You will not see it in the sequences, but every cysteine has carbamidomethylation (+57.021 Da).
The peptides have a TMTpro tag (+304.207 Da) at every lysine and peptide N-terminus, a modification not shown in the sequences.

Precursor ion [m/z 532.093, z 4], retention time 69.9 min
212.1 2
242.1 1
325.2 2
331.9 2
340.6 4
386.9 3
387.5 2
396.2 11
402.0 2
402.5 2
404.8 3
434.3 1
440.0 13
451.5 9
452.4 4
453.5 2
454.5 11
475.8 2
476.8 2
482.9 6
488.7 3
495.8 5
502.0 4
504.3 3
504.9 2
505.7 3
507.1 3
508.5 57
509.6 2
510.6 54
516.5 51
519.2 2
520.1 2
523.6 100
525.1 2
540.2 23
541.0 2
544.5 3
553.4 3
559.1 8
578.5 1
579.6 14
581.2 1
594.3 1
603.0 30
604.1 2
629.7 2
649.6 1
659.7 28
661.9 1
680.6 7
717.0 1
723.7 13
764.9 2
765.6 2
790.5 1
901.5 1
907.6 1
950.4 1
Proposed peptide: AKVPTVLQTAGK
Estimated confidence: firm
Chemical formula: C78[13C]21H172N18[15N]6O25; Calculated mass: 2124.3452 Da; Bonds covered: 7 of 11; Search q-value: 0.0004; Source protein: Retinol-binding protein 3 (Rbp3, P49194); Residues: 933-944; Organism: Mus musculus
Ions assigned: 508.5 (y2) | 510.6 (y7++) | 603.0 (b6++) | 659.7 (y10++ or b7++) | 579.6 (y3) | 723.7 (b8++) | 396.2 (b2-H2O++ or y5-H2O++) | 454.5 (b3++) | 451.5 (y1) | 680.6 (y4) | 502.0 (y7-H2O++) | 452.4 (y1 13C) | 509.6 (y2 13C)

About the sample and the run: The material is from Mus musculus. Recorded for this sample: material: retina; mixed conditions: nine mouse strains at 4, 12 and 18 months, both sexes, plus pooled carrier channel. Protein cleavage by trypsin. Fragment spectra were generated by CID and measured on Orbitrap Eclipse. MS2 resolution: low (0.5 m/z tolerance).